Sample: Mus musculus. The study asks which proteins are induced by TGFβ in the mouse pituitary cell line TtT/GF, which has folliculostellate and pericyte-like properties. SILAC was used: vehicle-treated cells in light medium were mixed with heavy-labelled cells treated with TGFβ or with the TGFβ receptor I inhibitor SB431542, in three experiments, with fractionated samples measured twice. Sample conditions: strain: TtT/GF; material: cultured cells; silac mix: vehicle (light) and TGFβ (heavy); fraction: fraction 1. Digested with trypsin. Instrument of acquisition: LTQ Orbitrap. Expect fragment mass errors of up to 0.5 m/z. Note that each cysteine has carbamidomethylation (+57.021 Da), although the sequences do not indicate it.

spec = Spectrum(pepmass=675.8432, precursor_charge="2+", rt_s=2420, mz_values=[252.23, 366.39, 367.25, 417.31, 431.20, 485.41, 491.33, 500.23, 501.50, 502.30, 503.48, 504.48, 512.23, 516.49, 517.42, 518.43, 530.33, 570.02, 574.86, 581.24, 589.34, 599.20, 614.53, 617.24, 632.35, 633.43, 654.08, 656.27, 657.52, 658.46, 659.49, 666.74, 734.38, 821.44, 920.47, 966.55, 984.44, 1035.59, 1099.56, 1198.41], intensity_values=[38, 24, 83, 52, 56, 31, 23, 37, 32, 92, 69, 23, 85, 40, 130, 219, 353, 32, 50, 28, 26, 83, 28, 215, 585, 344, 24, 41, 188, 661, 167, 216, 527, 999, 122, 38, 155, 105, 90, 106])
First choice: SDIDVSGPNVDVK(+6)
Match confidence: very strong
Next best: none in contention
Modified residues: a heavy SILAC label on K13; Calculated monoisotopic mass: 1349.6770 Da; Mass error: -3.8 ppm; Backbone bonds with an ion: 9 of 12; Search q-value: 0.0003; From protein: AHNAK nucleoprotein (Ahnak, E9Q616); Protein positions: 903-915; Species: Mus musculus; Residues the ladder does not order: G7-V10
Fragment matches: {"252.23": "y2", "367.25": "y3", "734.38": "y7", "821.44": "y8", "920.47": "y9", "1035.59": "y10", "518.43": "y10^2", "574.86": "y11^2", "632.35": "y12^2", "431.20": "b4", "530.33": "b5", "617.24": "b6", "984.44": "b10", "1099.56": "b11", "1198.41": "b12", "512.23": "b5-18", "599.20": "b6-18", "656.27": "b7-18", "966.55": "b10-18", "502.30": "a5", "589.34": "a6", "666.74": "p-18^2"}